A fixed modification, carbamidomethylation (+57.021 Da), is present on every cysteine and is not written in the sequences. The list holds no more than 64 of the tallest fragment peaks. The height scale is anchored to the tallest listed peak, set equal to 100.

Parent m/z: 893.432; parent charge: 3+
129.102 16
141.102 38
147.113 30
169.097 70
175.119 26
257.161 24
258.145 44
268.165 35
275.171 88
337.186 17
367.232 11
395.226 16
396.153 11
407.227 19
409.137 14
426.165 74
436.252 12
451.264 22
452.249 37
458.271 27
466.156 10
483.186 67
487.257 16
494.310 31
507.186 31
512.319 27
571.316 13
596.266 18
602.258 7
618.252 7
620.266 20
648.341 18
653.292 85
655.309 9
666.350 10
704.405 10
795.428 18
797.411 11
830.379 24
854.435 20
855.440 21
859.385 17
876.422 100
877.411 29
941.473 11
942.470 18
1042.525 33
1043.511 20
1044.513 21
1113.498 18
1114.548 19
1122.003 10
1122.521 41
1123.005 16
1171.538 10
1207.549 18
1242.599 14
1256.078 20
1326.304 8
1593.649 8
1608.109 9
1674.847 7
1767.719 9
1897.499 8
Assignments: 169.097 -> b2 | 141.102 -> a2 | 268.165 -> internal PAV | 458.271 -> y4 | 175.119 -> y1 | 257.161 -> y2-NH3 | 855.440 -> y8 | 1044.513 -> y10 iso1 | 1043.511 -> y10 | 1114.548 -> y11 | 942.470 -> y9 | 1113.498 -> y21-NH3++ | 337.186 -> b4 | 1242.599 -> y12 | 436.252 -> b5 | 1171.538 -> y22++ | 1122.003 -> y21++
Peptide candidates:
1) PAPAVGEAEDKENQQATSGPN(+0.98)QPSVR (confidence 0.45)
2) PAPAVGEAEDKENQQATSGPNQ(+0.98)PSVR (confidence 0.35)
3) PAPAVGEAEDKENQQ(+0.98)ATSGPNQPSVR (confidence 0.05)
Neutral mass: 2677.274 Da

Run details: organism=Homo sapiens. Conditions of this sample: clinical group: histologically normal; time: adult; material: kidney; extract: SDS-PAGE gel protein fractionation; method: gel fractionation, LTQ Orbitrap Elite; fraction: 22. Enzyme used for proteolysis: trypsin. The experiment used HCD for fragmentation.